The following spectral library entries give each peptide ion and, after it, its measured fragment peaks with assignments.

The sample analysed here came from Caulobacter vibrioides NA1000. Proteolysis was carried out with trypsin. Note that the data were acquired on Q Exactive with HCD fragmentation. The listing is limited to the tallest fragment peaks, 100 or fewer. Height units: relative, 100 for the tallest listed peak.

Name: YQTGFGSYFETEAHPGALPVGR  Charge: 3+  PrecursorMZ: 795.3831
169.097	3%
171.113	3%
173.128	8%
175.119	11% (y1+)
180.102	2%
181.060	2%
181.097	28%
185.091	2%
185.164	2%
191.117	3%
197.127	2% (internal PV)
199.107	2%
201.123	4%
212.102	3% (internal QT-H2O)
213.086	3%
219.112	7%
226.119	2% (internal PGA)
230.113	3% (internal QT)
232.140	8% (y2+)
244.165	2%
246.155	4%
248.077	3%
250.093	2%
254.149	2% (internal PVG)
258.108	2%
261.126	4%
272.159	2%
275.103	15% (b2-NH3+)
286.142	2%
292.128	41% (b2+)
306.048	3%
312.050	7%
330.058	8%
334.142	2%
338.181	2%
376.150	2% (b3-NH3+)
383.733	3% (y8++)
389.178	3%
393.175	3% (b3+)
405.174	2%
420.217	2%
427.206	2%
428.036	2%
428.261	27% (y4+)
432.189	2% (b4-H2O+)
539.305	2%
541.343	4% (y5+)
569.273	2%
575.271	2%
586.317	2%
597.279	2%
602.830	3% (y12++)
603.329	3% (y12++ M+1)
611.323	2%
612.385	3% (y6+)
614.267	2%
667.344	3% (y13++)
669.400	3% (y7+)
703.002	2%
725.333	2%
729.357	3%
740.881	13% (y14++)
766.315	4%
766.456	100% (y8+)
773.397	8%
775.376	3%
790.048	6%
802.294	3%
822.395	3%
822.913	14%
832.382	4%
851.358	3%
864.453	9%
865.934	8% (y16++)
876.411	3%
894.443	21% (y17++)
903.508	16% (y9+)
913.982	4%
914.502	3%
916.421	3%
949.380	3%
967.971	10% (y18++)
974.556	12% (y10+)
996.487	21% (y19++)
998.456	3%
1013.610	10%
1021.460	3%
1022.420	8%
1038.510	4% (y20-NH3++)
1047.012	32% (y20++)
1047.509	50% (y20++ M+1)
1089.506	7%
1090.545	3%
1104.587	4%
1127.532	3%
1204.646	9% (y12+)
1327.566	9%
1333.682	9% (y13+)
1480.755	4% (y14+)
1481.752	7%
Posterior probability: 0.99

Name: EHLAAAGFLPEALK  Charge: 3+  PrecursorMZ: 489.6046
110.071	4% (H immonium)
111.117	7%
112.050	12%
120.081	100% (F immonium)
129.102	7% (y1-H2O+)
130.087	4% (y1-NH3+)
133.086	5%
136.061	17%
141.090	3%
146.824	3%
147.112	7% (y1+)
152.056	24%
157.134	5%
175.119	6%
177.102	4%
187.144	59%
201.125	4%
215.138	12%
227.102	14% (internal PE)
233.164	6%
234.146	4%
249.097	3% (b2-H2O+)
267.109	14% (b2+)
279.167	26% (y5++)
298.139	29% (internal PEA)
331.233	15% (y3+)
380.194	13% (b3+)
381.189	4%
383.228	7%
397.982	3%
403.399	4%
411.223	15% (internal LPEA)
433.216	7% (b4-H2O+)
451.227	5% (b4+)
504.258	4% (b5-H2O+)
505.298	7%
522.268	6% (b5+)
557.328	88% (y5+)
593.299	7% (b6+)
618.375	6%
650.326	39% (b7+)
670.411	17% (y6+)
713.293	4%
765.451	24%
769.394	13% (a8+)
797.390	16% (b8+)
960.105	5%
1009.659	5%
1009.905	13%
1387.819	4%
Posterior probability: 0.99

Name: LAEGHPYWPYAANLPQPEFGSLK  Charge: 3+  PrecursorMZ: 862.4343
183.149	2% (internal LP-CO)
185.128	1% (b2+)
186.087	5% (internal AN)
198.124	2% (internal PQ-CO)
200.139	3%
211.143	2% (internal LP)
226.118	19% (internal PQ)
227.102	2% (internal PE)
233.128	6% (internal PY-CO)
257.124	4% (internal AAN)
261.124	7% (internal PY)
299.171	1% (internal ANL)
312.049	2%
322.187	8%
330.060	2%
332.159	8% (internal PYA)
348.068	4%
374.170	2% (internal PEF)
403.196	2% (internal PYAA)
404.249	4% (y4+)
428.036	4%
480.256	5% (a5+)
501.765	13% (y9++)
508.250	11% (b5+)
512.251	2%
517.240	8% (b9-H2O++)
518.237	2% (internal WPYA)
526.253	9% (b9++)
551.243	1%
551.261	1%
551.323	9% (y5+)
558.810	1%
586.761	2%
587.263	2%
593.788	6%
599.270	3%
607.783	7% (b10++)
613.300	2%
622.278	2%
629.306	4%
630.322	6% (internal PYAANL)
643.305	14% (b11++)
664.818	2%
678.820	8% (b12++)
680.331	3%
681.316	2%
716.372	4%
725.326	2%
735.847	4% (b13++)
736.348	5% (b13++ M+1)
759.400	5% (y7-H2O+)
761.395	2%
765.394	4%
768.367	6% (b7+)
777.413	71% (y7+)
792.382	12% (b14++)
838.408	2%
839.394	3%
841.357	2%
856.421	4% (prec-H2O+++)
864.748	1%
888.449	5% (y8-NH3+)
905.473	4% (y8+)
910.451	2%
922.448	4%
926.452	7% (a8+)
945.430	2%
954.444	28% (b8+)
958.449	2%
984.506	2% (y9-H2O+)
985.523	1%
1002.523	100% (y9+)
1003.313	2%
1009.033	2%
1010.505	2%
1021.503	2%
1025.506	2%
1043.525	2%
1076.517	5%
1101.483	2%
1115.609	4% (y10+)
1154.107	2%
1172.522	2%
1173.540	2%
1206.599	2%
1214.563	10% (b10+)
1216.547	3%
1229.649	5% (y11+)
1285.601	6% (b11+)
1300.689	1% (y12+)
1356.624	5% (b12+)
1357.633	5% (b12+ M+1)
1404.748	5%
1418.132	2%
1431.735	7%
1470.687	8% (b13+)
1471.680	9% (b13+ M+1)
1583.796	6%
1584.756	6%
2426.960	2%
Posterior probability: 0.99

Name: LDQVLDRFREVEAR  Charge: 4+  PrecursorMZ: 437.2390
129.103	3%
133.061	5%
147.113	3%
158.093	1% (y1-NH3+)
159.092	3%
173.128	3%
175.119	5% (y1+)
183.113	4%
198.087	1%
201.124	2% (a2+)
207.113	12%
217.097	2%
229.119	2% (b2+)
235.107	1%
244.093	11% (internal DQ)
246.156	22% (y2+)
260.196	8%
274.188	1%
322.187	1%
343.162	1% (internal DQV)
354.865	17% (y8+++)
403.231	3%
422.216	1%
430.903	2% (y10+++)
431.237	3%
463.923	11% (y11+++)
472.276	2%
474.269	3% (y4+)
494.935	1%
500.609	4%
500.938	11% (b12+++)
502.291	4%
506.611	41% (y12+++)
512.751	1%
523.279	5% (y8-NH3++)
529.950	4%
531.795	8% (y8++)
538.950	3%
539.279	20%
544.953	100% (y13+++)
545.040	2%
548.615	1%
570.769	1%
572.281	1%
580.793	6% (y9-NH3++)
603.306	1% (y5+)
628.327	3% (b10-NH3++)
629.342	1%
636.841	5% (b10++)
637.337	20% (y10-NH3++)
642.347	2%
665.370	1%
680.348	2%
686.376	1% (b11++)
686.868	10% (y11-NH3++)
690.860	1%
691.349	1%
694.350	10%
699.859	7%
730.380	1%
738.881	1%
790.399	1%
1008.458	3%
1024.484	1%
1731.792	1%
Posterior probability: 0.99